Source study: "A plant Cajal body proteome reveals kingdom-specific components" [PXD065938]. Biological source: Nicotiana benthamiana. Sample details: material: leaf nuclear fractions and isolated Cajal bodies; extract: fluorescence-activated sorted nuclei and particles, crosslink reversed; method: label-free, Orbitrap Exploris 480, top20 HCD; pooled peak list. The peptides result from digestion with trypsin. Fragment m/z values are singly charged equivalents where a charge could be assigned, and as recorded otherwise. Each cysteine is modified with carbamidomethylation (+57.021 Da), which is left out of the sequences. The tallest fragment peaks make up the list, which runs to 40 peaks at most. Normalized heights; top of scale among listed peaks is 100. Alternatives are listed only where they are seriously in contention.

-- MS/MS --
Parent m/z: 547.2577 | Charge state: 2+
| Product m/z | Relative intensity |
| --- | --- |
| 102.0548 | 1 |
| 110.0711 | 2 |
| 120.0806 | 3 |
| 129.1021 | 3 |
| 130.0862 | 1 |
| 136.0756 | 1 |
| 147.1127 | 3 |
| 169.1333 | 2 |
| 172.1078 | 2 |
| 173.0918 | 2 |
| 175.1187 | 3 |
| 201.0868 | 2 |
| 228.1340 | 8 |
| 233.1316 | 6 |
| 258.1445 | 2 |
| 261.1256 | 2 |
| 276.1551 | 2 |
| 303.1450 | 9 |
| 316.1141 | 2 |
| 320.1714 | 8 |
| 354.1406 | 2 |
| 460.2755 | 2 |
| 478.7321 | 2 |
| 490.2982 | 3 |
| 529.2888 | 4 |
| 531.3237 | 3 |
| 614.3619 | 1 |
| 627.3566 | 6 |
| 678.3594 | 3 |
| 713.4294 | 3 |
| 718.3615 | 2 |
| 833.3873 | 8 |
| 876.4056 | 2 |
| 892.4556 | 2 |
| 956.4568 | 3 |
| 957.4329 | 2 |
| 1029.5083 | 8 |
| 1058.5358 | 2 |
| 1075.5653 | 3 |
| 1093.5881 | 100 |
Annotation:
m/z 102.0548: imm(E)
m/z 129.1021: y1-H2O
m/z 130.0862: y1-NH3
m/z 147.1127: y1
m/z 233.1316: a2
m/z 258.1445: y2-H2O
m/z 261.1256: b2
m/z 276.1551: y2
m/z 460.2755: y4
m/z 718.3615: y6
m/z 833.3873: y7
Candidate peptides:
- M[Oxidation]LDEEAIEK (prob. 90%)
Modifications: oxidation on M1 | Chemical formula: C45H76N10O19S | Monoisotopic mass: 1092.5009 Da | Mass error: -0.0 ppm | Intensity explained: 14% | Protein match: DNA-directed RNA polymerase II subunit 4 (LOC104230419, A0A1U7WNK8) | Precursor neutral mass: 1092.501 Da | Order not fixed by the main ion series: M1-L2, A6-I7